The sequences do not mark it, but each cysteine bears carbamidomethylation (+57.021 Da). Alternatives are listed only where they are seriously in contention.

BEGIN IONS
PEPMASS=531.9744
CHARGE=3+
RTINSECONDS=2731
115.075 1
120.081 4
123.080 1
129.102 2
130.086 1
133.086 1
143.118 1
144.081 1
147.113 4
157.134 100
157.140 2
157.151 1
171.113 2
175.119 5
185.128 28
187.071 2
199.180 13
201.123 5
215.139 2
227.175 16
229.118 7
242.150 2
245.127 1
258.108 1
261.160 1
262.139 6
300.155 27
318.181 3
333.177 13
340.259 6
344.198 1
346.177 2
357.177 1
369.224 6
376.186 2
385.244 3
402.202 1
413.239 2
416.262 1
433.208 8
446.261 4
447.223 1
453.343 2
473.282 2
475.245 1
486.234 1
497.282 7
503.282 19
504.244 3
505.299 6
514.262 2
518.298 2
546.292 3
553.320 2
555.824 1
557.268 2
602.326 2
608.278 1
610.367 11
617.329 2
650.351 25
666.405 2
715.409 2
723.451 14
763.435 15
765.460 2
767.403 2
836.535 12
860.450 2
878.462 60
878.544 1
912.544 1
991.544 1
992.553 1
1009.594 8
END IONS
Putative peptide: LAGELTPFVLHVAAR - confident
Molecular formula: C74H120N20O19 | Error: -1.6 ppm | Explained intensity: 37% | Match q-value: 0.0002
Peak annotations: {"120.081": "F immonium", "157.134": "a2", "175.119": "y1", "185.128": "b2", "242.150": "b3", "258.108": "internal-AGE", "300.155": "internal-GEL", "344.198": "internal-PFV", "346.177": "internal-TPF", "416.262": "y4", "505.299": "y9++", "553.320": "y5", "555.824": "y10++", "666.405": "y6", "912.544": "y8", "1009.594": "y9"}
Probable second peptide in the scan: LLILIQPPR (2+), giving b2 227.175, b3 340.259, y3 369.224, b4 453.343, y4 497.282, y5 610.367, y6 723.451, y7 836.535

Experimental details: The proteins were cleaved with trypsin. Fragmentation by HCD; spectra measured on Orbitrap Exploris 480.